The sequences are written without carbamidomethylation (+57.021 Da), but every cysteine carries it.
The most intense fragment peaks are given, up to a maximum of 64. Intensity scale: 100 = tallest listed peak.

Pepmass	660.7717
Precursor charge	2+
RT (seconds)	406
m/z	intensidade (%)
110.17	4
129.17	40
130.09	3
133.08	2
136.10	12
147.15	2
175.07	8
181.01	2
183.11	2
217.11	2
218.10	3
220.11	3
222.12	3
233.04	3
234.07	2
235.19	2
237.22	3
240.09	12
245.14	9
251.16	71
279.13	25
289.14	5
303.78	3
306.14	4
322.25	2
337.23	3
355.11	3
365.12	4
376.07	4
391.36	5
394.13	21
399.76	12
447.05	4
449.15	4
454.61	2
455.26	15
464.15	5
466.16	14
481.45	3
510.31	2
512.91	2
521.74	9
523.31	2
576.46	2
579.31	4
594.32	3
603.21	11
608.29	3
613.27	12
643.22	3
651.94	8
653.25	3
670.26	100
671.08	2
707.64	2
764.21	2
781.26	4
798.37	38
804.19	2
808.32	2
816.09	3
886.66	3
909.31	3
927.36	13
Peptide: DYDEKGFCMR
Estimated confidence: almost certain
Mods: only the fixed ones; Molecular formula: C55H81N15O19S2; Calculated monoisotopic mass: 1319.5275 Da
Matched peaks: {"136.10": "imm(Y)", "175.07": "y1", "251.16": "a2", "279.13": "b2", "289.14": "y2-NH3", "306.14": "y2", "376.07": "b3-H2O", "394.13": "b3", "399.76": "y6++", "449.15": "y3-NH3", "455.26": "y7-H2O++", "464.15": "y7++", "466.16": "y3", "521.74": "y8++", "603.21": "y9++", "613.27": "y4", "651.94": "prec-H2O++", "653.25": "y5-NH3", "670.26": "y5", "671.08": "y5 iso1", "781.26": "y6-NH3", "798.37": "y6", "909.31": "y7-H2O", "927.36": "y7"}

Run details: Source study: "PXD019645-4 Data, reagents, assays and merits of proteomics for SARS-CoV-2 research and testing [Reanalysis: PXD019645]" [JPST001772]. The protein sample was treated with trypsin for digestion. Acquired on Orbitrap Fusion Lumos. Expect fragment mass errors of up to 0.5 m/z.